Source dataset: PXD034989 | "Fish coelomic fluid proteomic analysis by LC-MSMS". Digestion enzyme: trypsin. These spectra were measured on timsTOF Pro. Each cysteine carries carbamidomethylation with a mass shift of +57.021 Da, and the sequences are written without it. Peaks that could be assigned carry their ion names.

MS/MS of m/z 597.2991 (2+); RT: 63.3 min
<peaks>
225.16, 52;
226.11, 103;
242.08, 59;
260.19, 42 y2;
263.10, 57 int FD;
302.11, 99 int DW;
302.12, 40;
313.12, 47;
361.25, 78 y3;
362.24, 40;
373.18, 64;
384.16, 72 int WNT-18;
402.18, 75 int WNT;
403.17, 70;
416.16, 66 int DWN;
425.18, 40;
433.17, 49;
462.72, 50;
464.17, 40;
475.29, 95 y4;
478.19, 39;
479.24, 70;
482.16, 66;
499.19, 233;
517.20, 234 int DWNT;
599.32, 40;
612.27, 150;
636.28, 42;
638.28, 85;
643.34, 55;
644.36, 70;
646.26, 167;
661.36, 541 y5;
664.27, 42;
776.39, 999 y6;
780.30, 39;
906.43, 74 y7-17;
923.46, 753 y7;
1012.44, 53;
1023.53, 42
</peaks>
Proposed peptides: {"GNVFDWNTIK": 0.99}
Calculated mass: 1192.5877 Da
Bond coverage: 6 of 9
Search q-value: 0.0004
Residues the ladder does not order: G1-V3, I9-K10